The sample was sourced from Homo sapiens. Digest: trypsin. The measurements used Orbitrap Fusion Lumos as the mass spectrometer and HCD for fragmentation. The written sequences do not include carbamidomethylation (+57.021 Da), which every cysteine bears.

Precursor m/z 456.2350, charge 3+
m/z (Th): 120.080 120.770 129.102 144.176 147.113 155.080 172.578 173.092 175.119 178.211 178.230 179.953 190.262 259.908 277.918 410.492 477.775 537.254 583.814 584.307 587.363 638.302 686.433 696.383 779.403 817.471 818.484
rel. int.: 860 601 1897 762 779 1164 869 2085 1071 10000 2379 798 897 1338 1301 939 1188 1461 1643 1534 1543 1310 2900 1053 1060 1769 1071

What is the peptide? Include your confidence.
AEPDHMVLGK(gg)R
Match confidence: 99%

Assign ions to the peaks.
175.119 y1, 587.363 y4, 686.433 y5, 817.471 y6, 477.775 y7++, 583.814 y9++, 173.092 a2

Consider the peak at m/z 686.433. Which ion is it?
Identity of m/z 686.433: y5 - the last 5 residues (VLGKR), charge 1+.

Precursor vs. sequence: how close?
Referenced to the computed m/z of 456.2347, the error is +0.6 ppm.

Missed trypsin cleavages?
Zero missed sites.